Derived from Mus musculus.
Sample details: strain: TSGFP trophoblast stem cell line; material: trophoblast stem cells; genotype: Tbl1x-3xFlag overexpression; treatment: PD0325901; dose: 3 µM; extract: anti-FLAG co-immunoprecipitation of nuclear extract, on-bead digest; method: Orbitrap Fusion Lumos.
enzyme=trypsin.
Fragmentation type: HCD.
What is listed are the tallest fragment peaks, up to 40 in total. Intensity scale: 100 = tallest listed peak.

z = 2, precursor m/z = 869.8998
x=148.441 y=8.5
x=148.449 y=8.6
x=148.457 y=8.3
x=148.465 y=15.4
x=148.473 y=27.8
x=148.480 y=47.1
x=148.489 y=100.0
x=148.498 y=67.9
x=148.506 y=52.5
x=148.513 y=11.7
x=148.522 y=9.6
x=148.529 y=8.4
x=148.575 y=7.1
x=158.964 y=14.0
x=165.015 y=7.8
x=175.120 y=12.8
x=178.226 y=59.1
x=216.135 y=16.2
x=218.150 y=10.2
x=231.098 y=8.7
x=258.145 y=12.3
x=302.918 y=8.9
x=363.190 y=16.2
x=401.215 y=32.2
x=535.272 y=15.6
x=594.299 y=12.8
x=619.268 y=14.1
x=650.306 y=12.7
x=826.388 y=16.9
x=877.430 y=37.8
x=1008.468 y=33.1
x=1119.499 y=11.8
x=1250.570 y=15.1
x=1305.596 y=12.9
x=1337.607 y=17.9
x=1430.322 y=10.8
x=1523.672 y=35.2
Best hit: SKGESNQMNLDTASEK
Est. probability: 0.99
Also possible: none close
Modifications: none; Elemental formula: C68H115N21O30S; Backbone bonds with an ion: 10 of 15; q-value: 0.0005; Organism: Mus musculus; Order taken from the database: G3-E4, N6-Q7, N9-L10, S14-K16
Fragment ions: 216.135 = b2 | 258.145 = y2-H2O | 363.190 = y3 | 535.272 = y5 | 650.306 = y6 | 826.388 = y15++ | 877.430 = y8 | 1008.468 = y9 | 1119.499 = y10-NH3 | 1250.570 = y11 | 1305.596 = b12 | 1337.607 = y12 | 1523.672 = y14